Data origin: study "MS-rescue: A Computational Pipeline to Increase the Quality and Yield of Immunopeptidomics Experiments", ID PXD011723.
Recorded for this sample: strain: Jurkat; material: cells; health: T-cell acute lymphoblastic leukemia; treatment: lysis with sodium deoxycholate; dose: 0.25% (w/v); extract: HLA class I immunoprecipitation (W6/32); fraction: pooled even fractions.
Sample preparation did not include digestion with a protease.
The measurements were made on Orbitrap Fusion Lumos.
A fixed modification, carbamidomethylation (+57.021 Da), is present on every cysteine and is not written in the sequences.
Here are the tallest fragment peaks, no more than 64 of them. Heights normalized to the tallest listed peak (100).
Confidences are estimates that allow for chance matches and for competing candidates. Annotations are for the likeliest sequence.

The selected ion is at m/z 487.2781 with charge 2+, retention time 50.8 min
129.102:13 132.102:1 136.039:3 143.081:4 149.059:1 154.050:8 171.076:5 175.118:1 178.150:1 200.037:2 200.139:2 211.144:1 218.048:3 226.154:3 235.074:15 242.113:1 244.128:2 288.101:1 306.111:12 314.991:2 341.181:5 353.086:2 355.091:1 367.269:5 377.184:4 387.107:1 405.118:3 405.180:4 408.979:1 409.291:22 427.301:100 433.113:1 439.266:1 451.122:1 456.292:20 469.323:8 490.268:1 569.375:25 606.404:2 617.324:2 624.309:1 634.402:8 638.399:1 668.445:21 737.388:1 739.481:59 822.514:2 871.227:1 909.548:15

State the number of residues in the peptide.
The peptide has 9 residues.

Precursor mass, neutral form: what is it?
972.542 Da; that is (m/z − 1.00728) times 2.

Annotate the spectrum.
739.481 is y7; 569.375 is y5; 668.445 is y6; 456.292 is y4; 235.074 is b2; 306.111 is b3; 341.181 is b4-CH4SO; 171.076 is b2-CH4SO; 405.180 is b4; 377.184 is a4; 822.514 is y8-CH4SO; 175.118 is y1; 439.266 is y4-NH3; 242.113 is b3-CH4SO; 288.101 is b3-H2O

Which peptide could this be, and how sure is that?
{"SM(+15.99)AVLPLAR": 0.99}

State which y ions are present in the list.
y1, y4, y5, y6 and y7.

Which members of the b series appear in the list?
b2, b3 and b4.